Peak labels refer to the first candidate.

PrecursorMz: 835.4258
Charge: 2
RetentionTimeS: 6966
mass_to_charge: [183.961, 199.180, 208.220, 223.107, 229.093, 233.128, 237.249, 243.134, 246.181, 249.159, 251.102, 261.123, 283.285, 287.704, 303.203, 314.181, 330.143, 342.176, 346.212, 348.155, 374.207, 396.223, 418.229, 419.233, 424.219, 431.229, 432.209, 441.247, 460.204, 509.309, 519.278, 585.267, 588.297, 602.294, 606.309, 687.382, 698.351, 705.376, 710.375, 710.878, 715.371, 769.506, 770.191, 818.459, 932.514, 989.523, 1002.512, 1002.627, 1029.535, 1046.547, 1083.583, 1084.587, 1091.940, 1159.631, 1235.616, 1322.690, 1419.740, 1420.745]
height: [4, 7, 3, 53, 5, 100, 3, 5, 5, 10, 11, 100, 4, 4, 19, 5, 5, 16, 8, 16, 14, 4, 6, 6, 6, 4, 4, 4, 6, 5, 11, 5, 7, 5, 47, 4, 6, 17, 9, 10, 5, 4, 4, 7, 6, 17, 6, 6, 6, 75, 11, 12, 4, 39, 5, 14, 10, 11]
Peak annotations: y2 +VK = 246.181, y3 +G = 303.203, y4 +D = 418.229, y5 +T = 519.278, y6 +S = 606.309, y7 +V = 705.376, y8 +L = 818.459, y10 +GN = 989.523, y11 +G = 1046.547, y12 +I = 1159.631, y13 +Y = 1322.690, y14 +P = 1419.740, y14++ = 710.375, b2 +SY = 251.102, b3 +P = 348.155, y6-H2O = 588.297, b3-H2O = 330.143, a2 = 223.107, GGN internal = 229.093, YP-CO internal = 233.128, YP internal = 261.123, IGGN internal = 342.176, PYI internal = 374.207, PYIG internal = 431.229, PYIGGN internal = 602.294, y14++ isotope = 710.878, y14 isotope = 1420.745
Shortlist:
1) SYPYIGGNLVSTDGVK - 99%
Chemical formula: C75H116N18O25 | Theoretical neutral mass: 1668.8359 Da | Error: +0.7 ppm | Matched intensity: 79% | Bonds covered: 12 of 15 | Source protein: Hydrogenase/sulfur reductase, alpha subunit (hydA, Q8KB95) | Residues: 220-235 | Species: Chlorobaculum tepidum | Observed mass: 1668.837 Da | Order not fixed by the main ion series: S1-Y2, G7-N8, V15-K16

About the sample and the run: The origin of the sample is Chlorobaculum tepidum TLS. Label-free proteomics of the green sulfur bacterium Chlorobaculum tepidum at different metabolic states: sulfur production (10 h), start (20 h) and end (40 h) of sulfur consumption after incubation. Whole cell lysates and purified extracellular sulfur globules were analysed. The peptides result from digestion with trypsin. Fragmented by HCD.